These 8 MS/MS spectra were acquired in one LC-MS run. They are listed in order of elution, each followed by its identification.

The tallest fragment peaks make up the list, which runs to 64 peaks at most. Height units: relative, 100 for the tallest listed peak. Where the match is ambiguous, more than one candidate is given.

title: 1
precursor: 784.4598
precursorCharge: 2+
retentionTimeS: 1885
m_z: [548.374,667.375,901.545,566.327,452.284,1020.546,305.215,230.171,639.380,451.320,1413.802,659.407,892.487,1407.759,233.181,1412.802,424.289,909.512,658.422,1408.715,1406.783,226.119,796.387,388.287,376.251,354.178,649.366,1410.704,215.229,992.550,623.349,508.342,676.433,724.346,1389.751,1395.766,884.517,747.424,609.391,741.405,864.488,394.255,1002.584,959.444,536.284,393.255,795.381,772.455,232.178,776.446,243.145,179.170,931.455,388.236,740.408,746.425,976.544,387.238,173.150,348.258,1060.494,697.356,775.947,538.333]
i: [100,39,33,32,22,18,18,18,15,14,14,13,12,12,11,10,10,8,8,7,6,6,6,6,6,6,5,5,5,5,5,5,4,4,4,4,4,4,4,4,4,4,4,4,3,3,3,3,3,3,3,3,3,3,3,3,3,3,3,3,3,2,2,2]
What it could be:
- (tmtpro)-FNTPQQPK(tmtpro): high, 99%
Intensity explained: 65%; Organism: Homo sapiens
Fragment assignments:
internal PQ 226.119
cleaved tag 305.215
internal PQQ 354.178
a1 424.289
y1 451.320
b1 452.284
a2 538.333
y2 548.374
b2 566.327
a3 639.380
b3-H2O 649.366
y3-H2O 658.422
y3-NH3 659.407
b3 667.375
y3 676.433
precursor-NH3 2+ 775.947
precursor-NH3 2+ isotope 776.446
a5 864.488
y5-NH3 884.517
b5 892.487
y5 901.545
a6 992.550
y6 1002.584
b6 1020.546

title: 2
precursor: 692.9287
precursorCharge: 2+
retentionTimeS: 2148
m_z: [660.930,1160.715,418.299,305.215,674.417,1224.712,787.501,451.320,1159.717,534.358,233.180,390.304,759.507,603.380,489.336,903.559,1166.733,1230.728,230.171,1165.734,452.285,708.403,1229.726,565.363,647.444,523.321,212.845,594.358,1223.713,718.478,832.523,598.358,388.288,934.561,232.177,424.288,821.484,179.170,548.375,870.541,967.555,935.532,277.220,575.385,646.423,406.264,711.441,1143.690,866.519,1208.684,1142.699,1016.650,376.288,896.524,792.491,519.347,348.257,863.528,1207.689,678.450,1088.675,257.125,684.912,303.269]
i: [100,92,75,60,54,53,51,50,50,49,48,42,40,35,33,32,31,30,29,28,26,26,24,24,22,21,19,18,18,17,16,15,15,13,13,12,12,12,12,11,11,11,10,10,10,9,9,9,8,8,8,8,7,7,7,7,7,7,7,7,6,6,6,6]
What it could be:
- (tmtpro)-IANAIM(ox)K(tmtpro): high, 99%
Intensity explained: 50%; Organism: Homo sapiens
Fragment assignments:
internal ANA 257.125
cleaved tag 305.215
a1 390.304
b1 418.299
y1 451.320
b2 489.336
y2-CH4SO 534.358
a3 575.385
y2 598.358
b3 603.380
a4 646.423
y3-CH4SO 647.444
precursor-CH4SO 2+ 660.930
b4 674.417
y3 711.441
y4-CH4SO 718.478
a5 759.507
b5 787.501
y5-CH4SO 832.523
b6-CH4SO 870.541
y5 896.524
y6-CH4SO 903.559
y6 967.555
Likely co-fragmented peptide: (tmtpro)-FAANINK(tmtpro), 2+, precursor 693.42. Ions: b2 523.321, y2 565.363, b3 594.358, y3 678.450, b4 708.403, y4 792.491, b5 821.484, y5 863.528, y6 934.561, b6 935.532

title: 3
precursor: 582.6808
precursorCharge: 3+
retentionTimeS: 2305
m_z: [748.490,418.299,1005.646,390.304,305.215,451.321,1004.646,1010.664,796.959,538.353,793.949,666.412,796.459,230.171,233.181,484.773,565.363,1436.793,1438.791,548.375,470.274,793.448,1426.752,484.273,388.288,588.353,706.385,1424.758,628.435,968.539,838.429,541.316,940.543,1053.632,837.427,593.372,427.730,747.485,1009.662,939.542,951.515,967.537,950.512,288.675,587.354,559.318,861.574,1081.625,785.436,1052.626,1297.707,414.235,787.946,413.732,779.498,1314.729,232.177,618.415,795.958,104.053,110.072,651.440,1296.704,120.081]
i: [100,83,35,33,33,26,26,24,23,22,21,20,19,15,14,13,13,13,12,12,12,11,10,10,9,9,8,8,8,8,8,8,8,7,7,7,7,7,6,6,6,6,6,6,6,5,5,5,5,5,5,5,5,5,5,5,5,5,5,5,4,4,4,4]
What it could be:
- (tmtpro)-RDFMLITNK(tmtpro): high, 99%
Intensity explained: 22%; Organism: Homo sapiens
Fragment assignments:
imm(M) 104.053
imm(F) 120.081
b2 2+ 288.675
cleaved tag 305.215
b4 2+ 427.730
y1 451.321
b5 2+ 484.273
b2-NH3 559.318
y2 565.363
y3 666.412
b3-NH3 706.385
y4 779.498
b4-NH3 837.427
b4-NH3 isotope 838.429
a5 939.542
b5-NH3 950.512
b5-NH3 isotope 951.515
b5 967.537

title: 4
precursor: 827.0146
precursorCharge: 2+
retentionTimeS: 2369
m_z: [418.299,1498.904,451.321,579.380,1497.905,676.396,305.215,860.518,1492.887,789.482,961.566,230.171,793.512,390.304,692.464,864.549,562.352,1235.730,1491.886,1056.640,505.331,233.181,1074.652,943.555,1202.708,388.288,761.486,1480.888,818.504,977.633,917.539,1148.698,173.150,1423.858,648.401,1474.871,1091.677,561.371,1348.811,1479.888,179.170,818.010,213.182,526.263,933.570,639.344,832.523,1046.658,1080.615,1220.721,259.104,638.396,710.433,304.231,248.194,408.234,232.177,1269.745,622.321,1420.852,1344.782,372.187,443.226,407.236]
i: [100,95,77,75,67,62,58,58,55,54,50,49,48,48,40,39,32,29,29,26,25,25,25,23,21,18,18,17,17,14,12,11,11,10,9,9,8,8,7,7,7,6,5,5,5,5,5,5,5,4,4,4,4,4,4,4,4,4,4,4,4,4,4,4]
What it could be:
- (tmtpro)-ISGNLATIQK(tmtpro): high, 99%
Intensity explained: 67%; Organism: Homo sapiens
Fragment assignments:
internal SGN 259.104
cleaved tag 305.215
internal SGNL 372.187
a1 390.304
b1 418.299
y1 451.321
b2 505.331
y2-H2O 561.371
b3 562.352
y2 579.380
a4 648.401
b4 676.396
y3 692.464
a5 761.486
b5 789.482
y4 793.512
precursor-H2O 2+ 818.010
precursor-NH3 2+ 818.504
a6 832.523
b6 860.518
y5 864.549
a7 933.570
b7-H2O 943.555
b7 961.566
y6 977.633
a8 1046.658
b8-H2O 1056.640
b8 1074.652
y7 1091.677
y8 1148.698
b9 1202.708
y9 1235.730

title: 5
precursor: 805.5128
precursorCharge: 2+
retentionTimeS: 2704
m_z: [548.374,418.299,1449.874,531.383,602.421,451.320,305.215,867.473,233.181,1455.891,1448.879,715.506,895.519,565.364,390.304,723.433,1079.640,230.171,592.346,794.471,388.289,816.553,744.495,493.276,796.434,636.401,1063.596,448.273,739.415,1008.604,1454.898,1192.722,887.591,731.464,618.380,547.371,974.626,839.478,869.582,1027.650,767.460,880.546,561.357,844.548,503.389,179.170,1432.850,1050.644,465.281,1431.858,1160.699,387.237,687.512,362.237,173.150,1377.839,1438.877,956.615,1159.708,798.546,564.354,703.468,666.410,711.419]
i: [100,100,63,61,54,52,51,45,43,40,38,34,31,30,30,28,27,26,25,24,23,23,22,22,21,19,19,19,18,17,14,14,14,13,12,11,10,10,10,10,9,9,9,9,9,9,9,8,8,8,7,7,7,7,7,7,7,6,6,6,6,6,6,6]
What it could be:
- (tmtpro)-LIALTASANK(tmtpro): high, 99%
Intensity explained: 48%; Organism: Homo sapiens
Fragment assignments:
cleaved tag 305.215
a1 390.304
b1 418.299
y1 451.320
a2 503.389
b2 531.383
y2 565.364
b3 602.421
y3 636.401
a4 687.512
b4 715.506
y4 723.433
y5 794.471
b5-H2O 798.546
b5 816.553
b6-H2O 869.582
b6 887.591
y6 895.519
b7-H2O 956.615
b7 974.626
y7 1008.604
b8-H2O 1027.650
y8 1079.640
b9 1159.708
y9 1192.722

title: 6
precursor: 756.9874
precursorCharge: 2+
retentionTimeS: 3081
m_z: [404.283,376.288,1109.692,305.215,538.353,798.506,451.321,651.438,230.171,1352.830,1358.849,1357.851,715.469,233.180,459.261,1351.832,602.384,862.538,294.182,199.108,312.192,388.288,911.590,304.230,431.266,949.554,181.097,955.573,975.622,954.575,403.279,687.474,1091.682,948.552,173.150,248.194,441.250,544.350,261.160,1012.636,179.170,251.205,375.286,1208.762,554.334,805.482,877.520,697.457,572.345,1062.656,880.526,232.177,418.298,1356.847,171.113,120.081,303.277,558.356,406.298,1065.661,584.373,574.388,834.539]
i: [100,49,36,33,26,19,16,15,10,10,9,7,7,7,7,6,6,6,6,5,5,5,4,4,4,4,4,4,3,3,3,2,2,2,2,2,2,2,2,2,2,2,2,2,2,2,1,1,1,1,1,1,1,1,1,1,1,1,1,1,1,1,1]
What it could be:
- (tmtpro)-VPTIFLSK(tmtpro): high, 99%
Intensity explained: 77%; Organism: Homo sapiens
Fragment assignments:
imm(F) 120.081
internal PT-CO 171.113
internal PT-H2O 181.097
internal PT 199.108
internal IF 261.160
internal PTI-H2O 294.182
cleaved tag 305.215
internal PTI 312.192
a1 376.288
b1 404.283
y1 451.321
internal PTIF 459.261
y2 538.353
internal PTIFL 572.345
a3 574.388
b3-H2O 584.373
b3 602.384
y3 651.438
a4 687.474
b4-H2O 697.457
b4 715.469
y4 798.506
a5 834.539
b5 862.538
y5 911.590
b6 975.622
y6 1012.636
b7 1062.656
y7-H2O 1091.682
y7 1109.692

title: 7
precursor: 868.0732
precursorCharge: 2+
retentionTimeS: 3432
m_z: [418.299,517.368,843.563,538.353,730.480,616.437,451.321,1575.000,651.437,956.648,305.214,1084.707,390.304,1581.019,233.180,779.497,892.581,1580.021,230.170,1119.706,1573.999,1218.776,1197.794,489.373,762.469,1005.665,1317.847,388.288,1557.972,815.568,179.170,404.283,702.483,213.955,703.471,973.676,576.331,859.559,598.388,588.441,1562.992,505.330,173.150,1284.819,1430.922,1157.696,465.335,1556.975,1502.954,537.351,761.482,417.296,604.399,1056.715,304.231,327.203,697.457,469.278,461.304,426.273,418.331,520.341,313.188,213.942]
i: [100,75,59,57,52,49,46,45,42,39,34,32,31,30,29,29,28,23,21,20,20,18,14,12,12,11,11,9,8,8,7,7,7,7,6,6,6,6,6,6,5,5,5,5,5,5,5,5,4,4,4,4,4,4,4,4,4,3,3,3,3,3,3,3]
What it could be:
- (tmtpro)-LVVNLLQLSK(tmtpro): high, 99%
Intensity explained: 74%; Organism: Homo sapiens
Fragment assignments:
cleaved tag 305.214
internal VVN 313.188
internal VNL 327.203
a1 390.304
b1 418.299
internal VVNL 426.273
y1 451.321
internal NLLQ 469.278
a2 489.373
b2 517.368
y2-H2O 520.341
y2 538.353
a3 588.441
b3 616.437
y3 651.437
a4 702.483
b4 730.480
y4-H2O 761.482
y4-NH3 762.469
y4 779.497
a5 815.568
b5 843.563
precursor-NH3 2+ 859.559
y5 892.581
b6 956.648
y6 1005.665
a7 1056.715
b7 1084.707
y7 1119.706
b8 1197.794
y8 1218.776
b9 1284.819
y9 1317.847

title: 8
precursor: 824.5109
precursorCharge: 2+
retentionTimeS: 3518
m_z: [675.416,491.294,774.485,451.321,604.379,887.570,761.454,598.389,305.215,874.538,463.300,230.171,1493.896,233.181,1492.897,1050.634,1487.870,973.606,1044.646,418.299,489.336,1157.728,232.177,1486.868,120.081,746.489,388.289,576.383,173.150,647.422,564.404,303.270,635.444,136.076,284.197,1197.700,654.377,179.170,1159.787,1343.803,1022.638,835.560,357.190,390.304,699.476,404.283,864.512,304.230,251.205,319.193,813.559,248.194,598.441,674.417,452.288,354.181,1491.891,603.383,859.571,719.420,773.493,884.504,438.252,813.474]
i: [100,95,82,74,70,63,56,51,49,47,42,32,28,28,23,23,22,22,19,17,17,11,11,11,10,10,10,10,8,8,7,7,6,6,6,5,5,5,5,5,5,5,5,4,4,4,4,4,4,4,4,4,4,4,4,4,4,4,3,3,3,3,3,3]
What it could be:
- (tmtpro)-WLAVLYFK(tmtpro): high, 99%
Intensity explained: 72%; Organism: Homo sapiens
Fragment assignments:
imm(F) 120.081
imm(Y) 136.076
internal LAV 284.197
cleaved tag 305.215
y1 451.321
a1 463.300
b1 491.294
a2 576.383
y2 598.389
b2 604.379
a3 647.422
b3 675.416
a4 746.489
y3 761.454
b4 774.485
a5 859.571
y4 874.538
b5 887.570
y5 973.606
a6 1022.638
y6 1044.646
b6 1050.634
y7 1157.728
b7 1197.700

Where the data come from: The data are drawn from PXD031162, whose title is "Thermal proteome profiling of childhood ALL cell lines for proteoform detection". The sample comes from Homo sapiens. Sample details: material: cells; health: childhood B cell precursor acute lymphoblastic leukemia; extract: soluble protein after heat treatment; fraction: 56. The proteins underwent trypsin digestion. MS2 spectra: HCD, acquired on Q Exactive HF.